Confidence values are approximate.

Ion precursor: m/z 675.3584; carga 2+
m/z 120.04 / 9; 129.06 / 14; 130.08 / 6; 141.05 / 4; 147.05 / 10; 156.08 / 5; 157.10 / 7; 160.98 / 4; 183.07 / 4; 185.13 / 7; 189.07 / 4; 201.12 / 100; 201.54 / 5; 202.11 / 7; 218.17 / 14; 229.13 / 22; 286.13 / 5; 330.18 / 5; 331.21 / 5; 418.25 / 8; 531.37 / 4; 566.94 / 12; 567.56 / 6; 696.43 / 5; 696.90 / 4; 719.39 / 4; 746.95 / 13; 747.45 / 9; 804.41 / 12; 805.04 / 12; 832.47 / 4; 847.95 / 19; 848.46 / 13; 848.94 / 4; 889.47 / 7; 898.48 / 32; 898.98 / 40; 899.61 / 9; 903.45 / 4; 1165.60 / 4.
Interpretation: unassigned

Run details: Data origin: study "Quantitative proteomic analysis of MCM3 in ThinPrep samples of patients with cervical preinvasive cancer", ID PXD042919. Sampled organism(s): Homo sapiens. Recorded for this sample: material: cervical cytology cells (ThinPrep liquid-based sample); method: Orbitrap Fusion, DDA. Enzyme: trypsin. Fragment masses are of low resolution, good to about 0.5 m/z.